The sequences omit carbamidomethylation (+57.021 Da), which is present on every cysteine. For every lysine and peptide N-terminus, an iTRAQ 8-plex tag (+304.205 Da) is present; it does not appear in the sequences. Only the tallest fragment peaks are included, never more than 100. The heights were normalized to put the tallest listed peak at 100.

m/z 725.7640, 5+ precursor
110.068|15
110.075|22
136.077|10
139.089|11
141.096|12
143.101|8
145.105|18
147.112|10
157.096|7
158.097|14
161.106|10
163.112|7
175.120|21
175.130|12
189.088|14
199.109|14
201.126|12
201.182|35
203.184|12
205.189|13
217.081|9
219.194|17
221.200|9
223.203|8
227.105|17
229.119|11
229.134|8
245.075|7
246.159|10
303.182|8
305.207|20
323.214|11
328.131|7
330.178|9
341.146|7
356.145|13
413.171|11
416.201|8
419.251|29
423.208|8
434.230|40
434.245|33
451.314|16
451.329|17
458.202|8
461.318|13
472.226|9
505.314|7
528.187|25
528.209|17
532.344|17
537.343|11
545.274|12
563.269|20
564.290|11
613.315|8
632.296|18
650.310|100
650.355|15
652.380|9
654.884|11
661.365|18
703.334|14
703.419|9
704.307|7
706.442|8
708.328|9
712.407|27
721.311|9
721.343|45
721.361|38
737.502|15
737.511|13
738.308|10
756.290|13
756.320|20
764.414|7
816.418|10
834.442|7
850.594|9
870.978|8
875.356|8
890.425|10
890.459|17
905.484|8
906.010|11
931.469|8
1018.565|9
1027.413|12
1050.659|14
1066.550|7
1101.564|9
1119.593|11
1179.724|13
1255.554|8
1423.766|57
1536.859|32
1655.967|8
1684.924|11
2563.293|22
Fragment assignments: {"y1": 175.12, "y2": 246.16, "y4": 434.23, "y5": 563.27, "y6": 650.31, "y7": 721.34, "y8": 834.44, "b1": 737.51, "b2": 850.59, "b3²⁺": 461.32, "b4": 1050.66, "b5": 1179.72, "b6²⁺": 654.88, "b7": 1423.77, "b7²⁺": 712.41, "b8": 1536.86, "b10²⁺": 870.98, "b13²⁺": 1018.57, "b18": 2563.29, "y3-NH3": 330.18, "y5-H2O": 545.27, "y6-H2O": 632.30, "y7-H2O": 703.33, "y7-NH3": 704.31, "y8-H2O": 816.42, "y17-H2O²⁺": 890.43, "b11-H2O²⁺": 905.48, "internal PEE": 356.15}
Proposed sequence: KLAEEEDLFGSAHPEEGDLDLASESTAR
Posterior probability: 99%
Calculated monoisotopic mass: 3623.8052 Da
Intensity explained: 38%
Precursor neutral mass: 3623.784 Da

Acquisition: The sample analysed here came from Felis catus. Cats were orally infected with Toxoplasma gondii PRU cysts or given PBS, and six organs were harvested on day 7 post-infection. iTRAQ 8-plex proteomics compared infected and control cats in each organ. The sample: time: 7 days post-infection. Digest: trypsin. The instrument used was TripleTOF 5600.